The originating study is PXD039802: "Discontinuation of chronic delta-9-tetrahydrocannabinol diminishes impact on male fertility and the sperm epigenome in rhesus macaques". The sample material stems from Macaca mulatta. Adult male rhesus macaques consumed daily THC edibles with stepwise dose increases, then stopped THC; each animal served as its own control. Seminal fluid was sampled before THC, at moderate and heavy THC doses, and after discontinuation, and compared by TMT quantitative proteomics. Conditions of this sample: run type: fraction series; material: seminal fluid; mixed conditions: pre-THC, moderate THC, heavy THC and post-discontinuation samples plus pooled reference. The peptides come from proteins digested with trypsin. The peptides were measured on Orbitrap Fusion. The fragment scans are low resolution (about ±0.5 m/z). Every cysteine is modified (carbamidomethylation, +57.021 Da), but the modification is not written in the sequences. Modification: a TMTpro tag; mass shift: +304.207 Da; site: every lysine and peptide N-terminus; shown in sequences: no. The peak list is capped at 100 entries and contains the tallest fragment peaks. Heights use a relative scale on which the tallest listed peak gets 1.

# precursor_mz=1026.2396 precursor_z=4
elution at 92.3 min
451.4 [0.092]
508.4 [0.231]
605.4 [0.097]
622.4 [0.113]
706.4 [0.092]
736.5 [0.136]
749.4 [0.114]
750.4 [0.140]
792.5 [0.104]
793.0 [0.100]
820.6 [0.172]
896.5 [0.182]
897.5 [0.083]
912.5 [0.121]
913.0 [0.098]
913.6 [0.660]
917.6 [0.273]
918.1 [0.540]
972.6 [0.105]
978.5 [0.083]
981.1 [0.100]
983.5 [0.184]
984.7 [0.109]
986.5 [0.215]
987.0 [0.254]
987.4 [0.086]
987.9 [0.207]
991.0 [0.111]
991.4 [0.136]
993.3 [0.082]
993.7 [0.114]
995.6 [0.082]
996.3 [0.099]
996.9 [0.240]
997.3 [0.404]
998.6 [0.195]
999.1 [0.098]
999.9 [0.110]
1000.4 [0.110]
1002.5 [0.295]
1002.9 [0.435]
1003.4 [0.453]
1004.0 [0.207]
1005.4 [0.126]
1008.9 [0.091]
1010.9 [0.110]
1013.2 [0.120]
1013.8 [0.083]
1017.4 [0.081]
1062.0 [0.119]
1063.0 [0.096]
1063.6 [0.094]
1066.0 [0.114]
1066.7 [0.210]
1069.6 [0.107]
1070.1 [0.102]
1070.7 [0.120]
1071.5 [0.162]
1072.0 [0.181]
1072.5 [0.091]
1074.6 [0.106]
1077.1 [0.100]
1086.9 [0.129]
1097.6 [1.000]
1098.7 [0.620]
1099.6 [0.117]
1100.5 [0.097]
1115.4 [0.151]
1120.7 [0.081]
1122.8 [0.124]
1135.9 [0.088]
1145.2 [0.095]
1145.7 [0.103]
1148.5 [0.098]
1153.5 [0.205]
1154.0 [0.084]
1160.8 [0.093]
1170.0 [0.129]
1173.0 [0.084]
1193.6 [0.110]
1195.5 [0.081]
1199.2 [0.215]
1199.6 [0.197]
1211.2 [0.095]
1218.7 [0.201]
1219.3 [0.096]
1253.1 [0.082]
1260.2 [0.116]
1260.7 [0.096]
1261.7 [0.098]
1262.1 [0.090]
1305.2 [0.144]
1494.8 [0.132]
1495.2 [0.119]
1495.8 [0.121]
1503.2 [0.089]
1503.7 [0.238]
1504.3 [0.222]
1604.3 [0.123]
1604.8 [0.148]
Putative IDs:
1) TQATNYNPGDQSTDYGIFQINSHYWCNNGK [0.99]
Mods: only the fixed ones
Calculated mass: 4100.9208 Da
Matched intensity: 28%
Bond coverage: 14 of 29
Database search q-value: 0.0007
From protein: Lysozyme C (LYZ, P30201)
Observed mass: 4100.929 Da
Residues whose order the peaks leave open: T1-A3, P8-Q11, S12-Y15, G16-I17, F18-I20, N21-W25
Matched peaks:
mz,ion
1097.6,b7
1098.7,b7 13C
1002.9,y23³⁺
508.4,y2
983.5,b6
896.5,y5
820.6,b5
1071.5,y15²⁺
736.5,y4
1494.8,b11
1260.2,b20²⁺
1066.0,b17²⁺
622.4,y3
984.7,b6 13C
792.5,y10²⁺ or a5
981.1,b15²⁺
913.0,y12²⁺ or y20³⁺
605.4,b3
451.4,y1
706.4,b4
1503.2,y23²⁺
897.5,y5 13C